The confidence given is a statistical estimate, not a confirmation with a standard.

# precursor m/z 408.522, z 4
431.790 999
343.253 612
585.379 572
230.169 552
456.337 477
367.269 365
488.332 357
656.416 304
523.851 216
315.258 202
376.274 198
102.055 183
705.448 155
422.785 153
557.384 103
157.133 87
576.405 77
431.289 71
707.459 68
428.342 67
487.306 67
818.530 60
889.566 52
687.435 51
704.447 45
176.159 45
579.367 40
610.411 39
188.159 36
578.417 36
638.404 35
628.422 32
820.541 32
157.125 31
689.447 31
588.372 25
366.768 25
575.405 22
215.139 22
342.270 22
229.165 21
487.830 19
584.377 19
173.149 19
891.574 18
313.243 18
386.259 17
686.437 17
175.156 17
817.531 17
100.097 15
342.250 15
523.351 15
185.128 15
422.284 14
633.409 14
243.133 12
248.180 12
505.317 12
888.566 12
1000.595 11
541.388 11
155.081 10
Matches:
* (+229.16)-LLEAIEK(+229.16)K(+229.16), probability 0.99
Mods: a TMT 6/10/11-plex tag on the N-terminus, a TMT 6/10/11-plex tag on K7 and a TMT 6/10/11-plex tag on K8; Formula: C67[13C]12H138N13[15N]3O19; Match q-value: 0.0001; Order not shown by the fragments: none
Identified fragments:
y1	376.27
y2^2	367.27
y3^2	431.79
y4^2	488.33
y5^2	523.85
y6^2	588.37
b1	343.25
b2	456.34
b3	585.38
b4	656.42
y3-H2O^2	422.79
y6-H2O^2	579.37
b4-H2O	638.40
a1	315.26
a2	428.34
a3	557.38
a4	628.42
AI-CO internal	157.13
AI internal	185.13
LE-CO internal	215.14
LE internal	243.13
EK(+229.16) internal	487.31
E immonium	102.06
intact tag	230.17

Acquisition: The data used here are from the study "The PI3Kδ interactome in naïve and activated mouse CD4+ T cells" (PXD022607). This one is from Mus musculus. Recorded for this sample: material: CD4+ T cell blasts; extract: streptavidin affinity purification; mixed: p110δ-AviTag vs control pull-down, unstimulated vs TCR-stimulated. The digesting enzyme was trypsin. Spectra from Q Exactive Plus, fragmentation method HCD.